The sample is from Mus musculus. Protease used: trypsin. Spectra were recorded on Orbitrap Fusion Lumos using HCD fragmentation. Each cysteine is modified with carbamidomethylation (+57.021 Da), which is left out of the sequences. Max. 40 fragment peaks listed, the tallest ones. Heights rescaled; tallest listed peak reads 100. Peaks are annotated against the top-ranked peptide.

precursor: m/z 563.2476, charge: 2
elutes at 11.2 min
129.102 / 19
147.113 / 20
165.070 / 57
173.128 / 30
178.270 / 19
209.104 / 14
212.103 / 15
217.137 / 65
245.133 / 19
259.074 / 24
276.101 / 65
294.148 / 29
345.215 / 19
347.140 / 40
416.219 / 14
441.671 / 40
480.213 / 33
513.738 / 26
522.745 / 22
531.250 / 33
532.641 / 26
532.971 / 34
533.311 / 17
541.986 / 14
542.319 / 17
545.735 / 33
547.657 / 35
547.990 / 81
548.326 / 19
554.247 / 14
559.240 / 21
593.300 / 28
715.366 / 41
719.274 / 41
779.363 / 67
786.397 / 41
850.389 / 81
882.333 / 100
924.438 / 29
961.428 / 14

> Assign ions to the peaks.
147.113 = y1 | 294.148 = y2 | 480.213 = y4 | 593.300 = y5 | 779.363 = y7 | 850.389 = y8 | 276.101 = b2 | 347.140 = b3 | 129.102 = y1-H2O | 715.366 = y7-CH4SO | 786.397 = y8-CH4SO | 961.428 = y9-NH3 | 212.103 = b2-CH4SO | 259.074 = b2-NH3 | 531.250 = p-CH4SO 2+ | 554.247 = p-H2O 2+

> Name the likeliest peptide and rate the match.
#1 M(+15.99)QAGEIGEM(+15.99)K, 0.99